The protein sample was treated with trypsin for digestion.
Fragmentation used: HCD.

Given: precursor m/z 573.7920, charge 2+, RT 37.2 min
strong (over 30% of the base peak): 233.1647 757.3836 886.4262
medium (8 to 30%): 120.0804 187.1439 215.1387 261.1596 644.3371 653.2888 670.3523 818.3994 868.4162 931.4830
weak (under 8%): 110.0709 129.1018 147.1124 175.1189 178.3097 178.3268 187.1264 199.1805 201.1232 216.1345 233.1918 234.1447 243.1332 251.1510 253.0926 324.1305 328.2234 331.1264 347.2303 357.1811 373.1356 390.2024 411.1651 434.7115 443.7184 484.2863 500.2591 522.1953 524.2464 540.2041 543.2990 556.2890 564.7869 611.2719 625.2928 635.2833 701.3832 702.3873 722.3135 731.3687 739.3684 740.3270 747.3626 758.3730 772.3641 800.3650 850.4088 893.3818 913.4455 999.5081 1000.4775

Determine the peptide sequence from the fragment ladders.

Precursor m/z 573.7920 at 2+ works out to 1145.569 Da neutral mass.

We read the y series from the C-terminus, starting from water plus a proton (19.018):
y1 147.1124: +128.0946 = K
y2 234.1447: +87.0323 = S
y3 347.2303: +113.0856 = L/I
y4 484.2863: +137.0560 = H
y 670.3523: +186.0660 = a gap that fits W, or A + D, or E + G (order open)
y 757.3836: +87.0313 = S
y 886.4262: +129.0426 = E
y 999.5081: +113.0819 = L/I
From: last y ion; to: whole peptide (MH+); difference: 147.07 = F

b ions, from the N-terminus, starting at a proton (1.007):
b2 261.1596: +260.1523 = a gap that fits F + L/I (order open)
b3 390.2024: +129.0428 = E
b 800.3650: +410.1626 = a stretch of undetermined residues
b 913.4455: +113.0805 = L/I
b 1000.4775: +87.0320 = S
From the final b ion to the full peptide (MH+, water subtracted): 128.09 = K

Reading, N- to C-terminus: FLES[186.0660]HLSK (unresolved stretches are given as masses). Each L may be isoleucine.

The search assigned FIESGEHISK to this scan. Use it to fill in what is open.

186.0660 = GE (calculated 186.064)
The peptide's calculated mass is 1145.572 Da.

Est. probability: 99%
Assigned peaks:
m/z 147.1124: y1
m/z 234.1447: y2
m/z 347.2303: y3
m/z 484.2863: y4
m/z 670.3523: y6
m/z 757.3836: y7
m/z 886.4262: y8
m/z 443.7184: y8^2
m/z 999.5081: y9
m/z 500.2591: y9^2
m/z 261.1596: b2
m/z 390.2024: b3
m/z 800.3650: b7
m/z 913.4455: b8
m/z 1000.4775: b9
m/z 129.1018: y1-18
m/z 216.1345: y2-18
m/z 739.3684: y7-18
m/z 868.4162: y8-18
m/z 434.7115: y8-18^2
m/z 233.1647: a2
m/z 772.3641: a7
m/z 564.7869: parent-18^2
m/z 201.1232: internal IS
m/z 215.1387: internal IE-28
m/z 243.1332: internal IE
m/z 251.1510: internal HI
m/z 324.1305: internal GEH
m/z 411.1651: internal SGEH
m/z 110.0709: immonium H
m/z 120.0804: immonium F